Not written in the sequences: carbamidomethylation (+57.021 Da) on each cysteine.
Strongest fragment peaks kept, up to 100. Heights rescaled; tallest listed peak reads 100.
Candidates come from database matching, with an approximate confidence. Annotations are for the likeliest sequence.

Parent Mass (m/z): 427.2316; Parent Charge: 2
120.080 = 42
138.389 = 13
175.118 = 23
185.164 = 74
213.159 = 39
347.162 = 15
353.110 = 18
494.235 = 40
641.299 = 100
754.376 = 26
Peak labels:
ion	m/z
y1 +R	175.118
y3 +GD	347.162
y4 +F	494.235
y5 +F	641.299
y6 +L	754.376
b2 +VL	213.159
a2	185.164
imm. F	120.080
Assignment: VLFFGDR, 99%
Mass error: -0.9 ppm; Intensity explained: 92%; Bond coverage: 5 of 6; Protein match: Large ribosomal subunit protein mL44 (mrpl-44, P34384); Precursor neutral mass: 852.449 Da; Order not fixed by the main ion series: G5-D6

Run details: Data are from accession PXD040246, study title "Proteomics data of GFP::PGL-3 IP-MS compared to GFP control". Origin (species): Caenorhabditis elegans. Conditions of this sample: material: embryos; treatment: heat stress (26 °C); extract: GFP-Trap immunoprecipitation. The peptides come from proteins digested with trypsin. Instrument: Orbitrap Exploris 480 (fragmentation by HCD).